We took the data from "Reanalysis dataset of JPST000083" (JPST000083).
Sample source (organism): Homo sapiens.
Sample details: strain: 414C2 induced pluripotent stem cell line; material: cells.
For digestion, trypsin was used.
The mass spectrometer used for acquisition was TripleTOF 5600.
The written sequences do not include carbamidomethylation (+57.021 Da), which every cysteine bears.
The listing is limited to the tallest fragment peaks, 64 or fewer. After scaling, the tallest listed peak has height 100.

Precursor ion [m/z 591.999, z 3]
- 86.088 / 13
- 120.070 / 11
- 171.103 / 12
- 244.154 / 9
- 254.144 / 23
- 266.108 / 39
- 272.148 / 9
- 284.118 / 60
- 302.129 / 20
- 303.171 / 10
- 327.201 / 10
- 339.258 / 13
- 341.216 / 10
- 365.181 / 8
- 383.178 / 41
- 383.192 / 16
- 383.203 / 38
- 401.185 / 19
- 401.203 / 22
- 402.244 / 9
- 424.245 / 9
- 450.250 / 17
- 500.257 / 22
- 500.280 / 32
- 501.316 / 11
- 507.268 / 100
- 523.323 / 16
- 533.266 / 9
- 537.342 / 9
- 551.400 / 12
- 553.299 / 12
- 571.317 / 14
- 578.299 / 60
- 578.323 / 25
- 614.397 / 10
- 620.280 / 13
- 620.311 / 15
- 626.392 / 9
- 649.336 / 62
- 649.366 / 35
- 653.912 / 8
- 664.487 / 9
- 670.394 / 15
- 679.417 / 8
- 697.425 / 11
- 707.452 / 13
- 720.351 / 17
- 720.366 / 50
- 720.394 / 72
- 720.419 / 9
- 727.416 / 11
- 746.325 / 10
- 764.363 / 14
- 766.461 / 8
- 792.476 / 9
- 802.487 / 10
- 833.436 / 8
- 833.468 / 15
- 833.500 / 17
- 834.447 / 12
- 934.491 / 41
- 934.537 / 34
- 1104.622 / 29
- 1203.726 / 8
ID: (+42.01)-ASTVVAVGLTIAAAGFAGR
Match confidence: high
Explained intensity: 35%
Backbone bonds with an ion: 11 of 18
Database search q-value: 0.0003
Protein match: Mitochondrial import inner membrane translocase subunit TIM14 (DNAJC19, Q96DA6)
Location: 2-20
Protein's organism: Homo sapiens
Observed mass: 1772.975 Da
Order not shown by the fragments: A1-T3, G8-T10, F16-R19
Fragment matches: 302.129 is b3, 327.201 is internal VAVG, 341.216 is internal AVGL, 383.192 is b4-H2O, 401.203 is b4, 450.250 is y4, 500.280 is b5, 507.268 is y5, 553.299 is b6-H2O, 571.317 is b6, 578.299 is y6, 649.336 is y7, 720.366 is y8, 833.468 is y9, 1104.622 is y12